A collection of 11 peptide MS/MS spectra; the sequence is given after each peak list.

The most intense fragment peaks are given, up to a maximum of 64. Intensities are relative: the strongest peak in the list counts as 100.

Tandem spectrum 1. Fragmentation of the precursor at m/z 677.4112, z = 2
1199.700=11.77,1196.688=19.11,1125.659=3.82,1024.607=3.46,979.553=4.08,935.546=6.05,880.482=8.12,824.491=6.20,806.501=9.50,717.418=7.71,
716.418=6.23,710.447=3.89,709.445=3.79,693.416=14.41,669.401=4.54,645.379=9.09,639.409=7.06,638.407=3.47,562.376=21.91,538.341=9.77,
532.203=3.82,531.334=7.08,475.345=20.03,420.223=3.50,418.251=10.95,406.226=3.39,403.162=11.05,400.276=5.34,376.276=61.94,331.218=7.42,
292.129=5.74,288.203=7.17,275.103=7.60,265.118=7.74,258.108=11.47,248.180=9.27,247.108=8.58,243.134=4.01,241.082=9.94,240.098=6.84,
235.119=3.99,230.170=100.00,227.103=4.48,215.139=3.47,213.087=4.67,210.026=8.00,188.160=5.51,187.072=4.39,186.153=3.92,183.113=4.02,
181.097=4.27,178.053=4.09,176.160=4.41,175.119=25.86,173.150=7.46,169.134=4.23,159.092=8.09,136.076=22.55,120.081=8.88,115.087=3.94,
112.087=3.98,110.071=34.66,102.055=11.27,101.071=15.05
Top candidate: [+229.1629]-TSLNAYVK[+229.1629]
Confidence in the match: almost certain
Alternative assignments: -
PTMs: a TMT 6/10/11-plex tag on the N-terminus and a TMT 6/10/11-plex tag on K8 | Observed mass: 1352.808 Da
Peak labels: immonium Y (136.076), whole tag (230.170), b1 (331.218), y1 (376.276), b2 (418.251), y2 (475.345), b3 (531.334), y3 (638.407), b4 (645.379), y4 (709.445), b5 (716.418)

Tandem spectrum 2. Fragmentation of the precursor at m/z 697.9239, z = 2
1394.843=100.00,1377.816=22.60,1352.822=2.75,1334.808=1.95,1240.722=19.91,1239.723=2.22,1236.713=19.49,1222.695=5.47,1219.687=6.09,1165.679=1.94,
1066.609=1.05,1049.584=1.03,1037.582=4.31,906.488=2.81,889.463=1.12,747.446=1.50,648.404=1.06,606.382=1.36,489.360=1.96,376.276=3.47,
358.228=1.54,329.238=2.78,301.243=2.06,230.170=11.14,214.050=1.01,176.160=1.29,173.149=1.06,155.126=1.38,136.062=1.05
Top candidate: [+229.1629]-VYREELK[+229.1629]
Confidence in the match: highly likely
Alternative assignments: -
PTMs: a TMT 6/10/11-plex tag on the N-terminus and a TMT 6/10/11-plex tag on K7 | Observed mass: 1393.833 Da
Peak labels: whole tag (230.170), a1 (301.243), b1 (329.238), y1 (376.276), y2 (489.360), b3 (648.404), y4 (747.446), b5-NH3 (889.463), b5 (906.488), y6-NH3 (1049.584), y6 (1066.609), prec (1394.843)

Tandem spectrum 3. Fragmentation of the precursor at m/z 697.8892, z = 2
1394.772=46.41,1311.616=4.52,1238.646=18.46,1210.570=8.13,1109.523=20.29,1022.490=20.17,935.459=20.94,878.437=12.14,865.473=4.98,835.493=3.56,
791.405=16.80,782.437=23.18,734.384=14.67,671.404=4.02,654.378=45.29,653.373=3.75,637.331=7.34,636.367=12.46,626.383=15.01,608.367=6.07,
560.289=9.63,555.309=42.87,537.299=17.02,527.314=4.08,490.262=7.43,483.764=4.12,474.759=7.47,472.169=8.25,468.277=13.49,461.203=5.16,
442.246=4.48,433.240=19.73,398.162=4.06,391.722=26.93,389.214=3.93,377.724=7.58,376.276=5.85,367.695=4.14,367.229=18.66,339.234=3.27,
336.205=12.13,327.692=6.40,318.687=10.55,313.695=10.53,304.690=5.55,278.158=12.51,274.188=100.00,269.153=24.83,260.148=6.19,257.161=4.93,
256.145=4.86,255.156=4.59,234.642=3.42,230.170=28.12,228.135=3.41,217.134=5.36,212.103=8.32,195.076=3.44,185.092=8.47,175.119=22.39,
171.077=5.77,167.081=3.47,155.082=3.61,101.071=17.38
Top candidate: [+229.1629]-ASGDVQTMK[+229.1629]
Confidence in the match: highly likely
Alternative assignments: -
PTMs: a TMT 6/10/11-plex tag on the N-terminus and a TMT 6/10/11-plex tag on K9 | Observed mass: 1393.764 Da
Peak labels: immonium Q (101.071), whole tag (230.170), y1 (376.276), b4 (560.289), y3 (608.367), y5 (835.493), prec (1394.772)

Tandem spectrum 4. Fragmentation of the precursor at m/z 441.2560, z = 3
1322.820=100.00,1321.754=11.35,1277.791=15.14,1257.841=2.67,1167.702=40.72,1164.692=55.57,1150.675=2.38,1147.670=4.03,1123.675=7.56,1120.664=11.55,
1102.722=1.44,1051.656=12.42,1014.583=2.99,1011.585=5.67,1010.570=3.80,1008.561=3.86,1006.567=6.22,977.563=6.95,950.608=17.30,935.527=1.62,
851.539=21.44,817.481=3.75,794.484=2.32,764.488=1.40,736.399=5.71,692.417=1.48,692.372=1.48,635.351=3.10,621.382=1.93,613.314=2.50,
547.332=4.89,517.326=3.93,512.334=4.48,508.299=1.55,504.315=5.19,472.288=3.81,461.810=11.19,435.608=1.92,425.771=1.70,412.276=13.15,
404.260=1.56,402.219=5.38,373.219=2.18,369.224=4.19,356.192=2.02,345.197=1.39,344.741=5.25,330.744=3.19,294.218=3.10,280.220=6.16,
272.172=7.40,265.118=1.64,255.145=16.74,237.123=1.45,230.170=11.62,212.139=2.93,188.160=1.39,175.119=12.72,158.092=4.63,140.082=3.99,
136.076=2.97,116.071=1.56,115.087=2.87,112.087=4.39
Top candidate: [+229.1629]-DGPNALRPPR
Confidence in the match: highly likely
Alternative assignments: -
PTMs: a TMT 6/10/11-plex tag on the N-terminus | Observed mass: 1320.746 Da
Peak labels: immonium R-NH3 (112.087), y1-NH3 (158.092), y1 (175.119), whole tag (230.170), y2-NH3 (255.145), y2 (272.172), b1 (345.197), y3 (369.224), b2 (402.219), y4-NH3 (508.299), b4 (613.314), y5-NH3 (621.382), y6-NH3 (692.417), b7-H2O (935.527), y9 (977.563), prec (1321.754)

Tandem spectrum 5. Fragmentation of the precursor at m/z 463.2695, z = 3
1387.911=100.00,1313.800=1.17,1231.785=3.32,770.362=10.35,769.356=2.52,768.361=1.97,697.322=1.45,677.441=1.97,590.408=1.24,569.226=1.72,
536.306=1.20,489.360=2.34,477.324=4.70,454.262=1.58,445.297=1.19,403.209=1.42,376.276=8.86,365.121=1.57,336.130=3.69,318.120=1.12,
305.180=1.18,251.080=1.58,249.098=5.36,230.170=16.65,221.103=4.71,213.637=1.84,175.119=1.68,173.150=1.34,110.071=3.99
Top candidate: [+229.1629]-SHSTEQLK[+229.1629]
Confidence in the match: highly likely
Alternative assignments: -
PTMs: a TMT 6/10/11-plex tag on the N-terminus and a TMT 6/10/11-plex tag on K8 | Observed mass: 1386.787 Da
Peak labels: immonium H (110.071), whole tag (230.170), y1 (376.276), b2 (454.262), y2 (489.360), y7++ (536.306)

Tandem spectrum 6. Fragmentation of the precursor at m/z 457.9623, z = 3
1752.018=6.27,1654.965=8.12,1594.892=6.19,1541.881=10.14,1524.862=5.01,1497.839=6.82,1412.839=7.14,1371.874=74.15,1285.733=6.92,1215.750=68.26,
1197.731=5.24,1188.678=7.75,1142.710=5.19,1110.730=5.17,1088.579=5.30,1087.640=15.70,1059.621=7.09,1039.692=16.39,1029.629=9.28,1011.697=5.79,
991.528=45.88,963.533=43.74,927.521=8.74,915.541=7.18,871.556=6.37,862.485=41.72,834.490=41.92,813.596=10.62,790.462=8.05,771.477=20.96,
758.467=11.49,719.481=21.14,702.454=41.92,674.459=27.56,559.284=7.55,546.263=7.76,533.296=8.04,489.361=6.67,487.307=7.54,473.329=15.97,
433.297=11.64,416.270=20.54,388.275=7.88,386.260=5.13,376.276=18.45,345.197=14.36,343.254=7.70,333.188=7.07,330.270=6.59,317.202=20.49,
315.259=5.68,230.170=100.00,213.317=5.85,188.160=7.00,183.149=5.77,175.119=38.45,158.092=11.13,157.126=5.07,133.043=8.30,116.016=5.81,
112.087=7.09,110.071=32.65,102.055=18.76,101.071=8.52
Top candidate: [+229.1629]-IIK[+229.1629]PEASR
Confidence in the match: highly likely
Alternative assignments: -
PTMs: a TMT 6/10/11-plex tag on the N-terminus and a TMT 6/10/11-plex tag on K3 | Observed mass: 1370.865 Da
Peak labels: immonium E (102.055), immonium R-NH3 (112.087), y1-NH3 (158.092), y1 (175.119), whole tag (230.170), a1 (315.259), y3 (333.188), b1 (343.254), y5 (559.284), b3 (813.596), a5 (1011.697), y7 (1029.629), b5 (1039.692), b6 (1110.730), prec (1371.874)

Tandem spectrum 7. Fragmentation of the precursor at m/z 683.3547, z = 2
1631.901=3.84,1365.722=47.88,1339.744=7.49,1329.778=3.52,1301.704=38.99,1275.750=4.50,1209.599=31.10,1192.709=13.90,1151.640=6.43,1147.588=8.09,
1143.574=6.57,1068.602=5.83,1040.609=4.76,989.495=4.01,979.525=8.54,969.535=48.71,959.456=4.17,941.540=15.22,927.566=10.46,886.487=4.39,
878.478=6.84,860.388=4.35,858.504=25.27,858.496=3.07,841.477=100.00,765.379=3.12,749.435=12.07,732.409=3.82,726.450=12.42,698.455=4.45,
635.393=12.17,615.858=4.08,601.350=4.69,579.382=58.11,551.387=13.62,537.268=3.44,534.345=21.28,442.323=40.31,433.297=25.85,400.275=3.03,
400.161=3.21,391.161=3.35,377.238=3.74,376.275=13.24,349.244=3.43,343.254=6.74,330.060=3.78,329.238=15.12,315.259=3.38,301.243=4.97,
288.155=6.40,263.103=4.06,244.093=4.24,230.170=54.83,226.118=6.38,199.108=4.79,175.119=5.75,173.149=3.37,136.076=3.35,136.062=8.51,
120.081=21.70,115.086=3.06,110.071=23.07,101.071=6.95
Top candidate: [+229.1629]-LVWEEAM[+15.9949]SR
Confidence in the match: highly likely
Alternative assignments: -
PTMs: a TMT 6/10/11-plex tag on the N-terminus and oxidation on M7 | Observed mass: 1364.695 Da
Peak labels: y1 (175.119), whole tag (230.170), a1 (315.259), b1 (343.254), b2 (442.323), a5 (858.496), y7-CH4SO (860.388), b5 (886.487), y8-CH4SO (959.456)

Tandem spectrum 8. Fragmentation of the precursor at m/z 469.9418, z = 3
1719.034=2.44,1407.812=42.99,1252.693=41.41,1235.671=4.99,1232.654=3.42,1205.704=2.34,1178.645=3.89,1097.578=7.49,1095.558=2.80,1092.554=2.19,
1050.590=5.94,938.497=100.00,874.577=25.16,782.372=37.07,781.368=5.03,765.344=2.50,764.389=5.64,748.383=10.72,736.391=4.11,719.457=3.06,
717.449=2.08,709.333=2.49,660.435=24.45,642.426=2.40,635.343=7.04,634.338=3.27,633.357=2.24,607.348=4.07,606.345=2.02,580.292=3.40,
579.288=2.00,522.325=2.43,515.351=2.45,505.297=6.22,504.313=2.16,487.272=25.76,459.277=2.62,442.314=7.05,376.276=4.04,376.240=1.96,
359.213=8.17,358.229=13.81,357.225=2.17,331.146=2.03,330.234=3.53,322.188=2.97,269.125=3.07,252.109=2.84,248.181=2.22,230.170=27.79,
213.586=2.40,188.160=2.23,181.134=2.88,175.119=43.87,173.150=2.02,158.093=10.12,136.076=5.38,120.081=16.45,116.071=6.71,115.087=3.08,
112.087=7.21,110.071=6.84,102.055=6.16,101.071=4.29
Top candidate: [+229.1629]-QFQDQK[+229.1629]R
Confidence in the match: highly likely
Alternative assignments: -
PTMs: a TMT 6/10/11-plex tag on the N-terminus and a TMT 6/10/11-plex tag on K6 | Observed mass: 1406.804 Da
Peak labels: immonium Q (101.071), immonium R-NH3 (112.087), immonium F (120.081), y1-NH3 (158.093), y1 (175.119), whole tag (230.170), a1 (330.234), b1 (358.229), b2 (505.297), y2-NH3 (515.351), b3 (633.357), y3-H2O (642.426), y3 (660.435), b4 (748.383), y6 (1050.590), prec (1407.812)

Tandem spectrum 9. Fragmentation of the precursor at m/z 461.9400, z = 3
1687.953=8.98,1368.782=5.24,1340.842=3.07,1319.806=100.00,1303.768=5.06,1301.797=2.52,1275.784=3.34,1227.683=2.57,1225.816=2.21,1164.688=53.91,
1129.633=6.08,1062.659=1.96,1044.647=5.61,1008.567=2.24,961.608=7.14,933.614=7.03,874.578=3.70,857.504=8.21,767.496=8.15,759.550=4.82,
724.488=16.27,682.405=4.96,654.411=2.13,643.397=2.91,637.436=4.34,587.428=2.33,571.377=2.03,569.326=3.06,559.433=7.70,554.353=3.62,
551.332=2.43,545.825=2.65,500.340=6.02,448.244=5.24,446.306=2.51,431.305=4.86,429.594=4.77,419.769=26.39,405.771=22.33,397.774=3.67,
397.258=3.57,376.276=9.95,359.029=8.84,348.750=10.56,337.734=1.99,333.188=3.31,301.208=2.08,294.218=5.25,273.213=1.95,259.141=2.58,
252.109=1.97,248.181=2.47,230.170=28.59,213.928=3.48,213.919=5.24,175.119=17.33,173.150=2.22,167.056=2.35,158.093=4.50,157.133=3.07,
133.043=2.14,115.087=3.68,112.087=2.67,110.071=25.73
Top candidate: [+229.1629]-K[+229.1629]SLSSM[+15.9949]TR
Confidence in the match: highly likely
Alternative assignments: -
PTMs: a TMT 6/10/11-plex tag on the N-terminus, a TMT 6/10/11-plex tag on K1 and oxidation on M6 | Observed mass: 1382.798 Da
Peak labels: immonium R-NH3 (112.087), y1-NH3 (158.093), y1 (175.119), whole tag (230.170), y2-NH3 (259.141), b1++ (294.218), b2++ (337.734), b6-H2O++ (545.825), a1 (559.433), b1 (587.428), a3 (759.550), b4 (874.578), a5 (933.614), b5 (961.608), b6-CH4SO (1044.647)

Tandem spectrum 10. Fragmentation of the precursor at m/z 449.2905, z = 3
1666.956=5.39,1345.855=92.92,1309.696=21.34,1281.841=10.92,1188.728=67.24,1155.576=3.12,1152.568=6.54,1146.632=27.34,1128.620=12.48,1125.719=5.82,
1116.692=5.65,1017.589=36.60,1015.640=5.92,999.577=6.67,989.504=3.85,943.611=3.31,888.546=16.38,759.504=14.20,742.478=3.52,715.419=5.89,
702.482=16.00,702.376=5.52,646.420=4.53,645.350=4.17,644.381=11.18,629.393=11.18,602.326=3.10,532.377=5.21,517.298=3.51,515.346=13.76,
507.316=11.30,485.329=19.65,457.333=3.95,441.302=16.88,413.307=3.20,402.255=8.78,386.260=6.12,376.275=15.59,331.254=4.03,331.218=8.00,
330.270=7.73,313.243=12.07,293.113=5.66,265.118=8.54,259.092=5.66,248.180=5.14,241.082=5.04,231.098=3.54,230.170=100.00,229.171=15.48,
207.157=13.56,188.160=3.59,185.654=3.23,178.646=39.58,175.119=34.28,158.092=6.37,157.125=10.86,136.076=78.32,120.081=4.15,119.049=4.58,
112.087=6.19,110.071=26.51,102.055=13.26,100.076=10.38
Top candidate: [+229.1629]-TALEAVK[+229.1629]R
Confidence in the match: highly likely
Alternative assignments: -
PTMs: a TMT 6/10/11-plex tag on the N-terminus and a TMT 6/10/11-plex tag on K7 | Observed mass: 1344.850 Da
Peak labels: immonium E (102.055), immonium R-NH3 (112.087), y1-NH3 (158.092), y1 (175.119), whole tag (230.170), b1 (331.218), b2 (402.255), y2 (532.377), b4 (644.381), y4 (702.482), b5 (715.419), y7 (1015.640), prec (1345.855)

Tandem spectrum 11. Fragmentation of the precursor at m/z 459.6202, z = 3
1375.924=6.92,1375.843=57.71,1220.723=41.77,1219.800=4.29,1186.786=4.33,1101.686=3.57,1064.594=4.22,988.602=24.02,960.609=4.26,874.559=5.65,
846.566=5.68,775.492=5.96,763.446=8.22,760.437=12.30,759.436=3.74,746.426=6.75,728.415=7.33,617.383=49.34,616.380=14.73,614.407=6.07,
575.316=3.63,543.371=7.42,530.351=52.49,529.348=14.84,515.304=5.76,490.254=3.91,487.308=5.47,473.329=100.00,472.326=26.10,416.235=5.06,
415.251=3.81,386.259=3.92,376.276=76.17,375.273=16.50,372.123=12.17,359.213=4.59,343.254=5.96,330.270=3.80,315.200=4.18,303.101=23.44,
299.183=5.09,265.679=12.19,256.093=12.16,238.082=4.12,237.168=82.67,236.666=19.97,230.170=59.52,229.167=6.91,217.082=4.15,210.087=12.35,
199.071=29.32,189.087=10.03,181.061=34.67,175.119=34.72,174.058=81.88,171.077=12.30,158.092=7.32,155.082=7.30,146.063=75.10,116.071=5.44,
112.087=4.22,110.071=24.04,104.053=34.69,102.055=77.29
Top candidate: [+229.1629]-K[+229.1629]MGVNLTR
Confidence in the match: highly likely
Alternative assignments: -
PTMs: a TMT 6/10/11-plex tag on the N-terminus and a TMT 6/10/11-plex tag on K1 | Observed mass: 1375.839 Da
Peak labels: immonium M (104.053), immonium R-NH3 (112.087), y1-NH3 (158.092), y1 (175.119), whole tag (230.170), b3 (775.492), a4 (846.566), b4 (874.559), a5 (960.609), b5 (988.602), b6 (1101.686)

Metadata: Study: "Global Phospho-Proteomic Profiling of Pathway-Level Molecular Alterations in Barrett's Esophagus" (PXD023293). Organism: Homo sapiens. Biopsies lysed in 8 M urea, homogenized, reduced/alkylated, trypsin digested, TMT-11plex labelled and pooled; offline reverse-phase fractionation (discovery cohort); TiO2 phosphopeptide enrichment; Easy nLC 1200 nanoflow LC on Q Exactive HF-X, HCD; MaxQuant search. Digest: trypsin. Instrument = Q Exactive HF-X. Note that fragments of known charge are reported as if singly charged.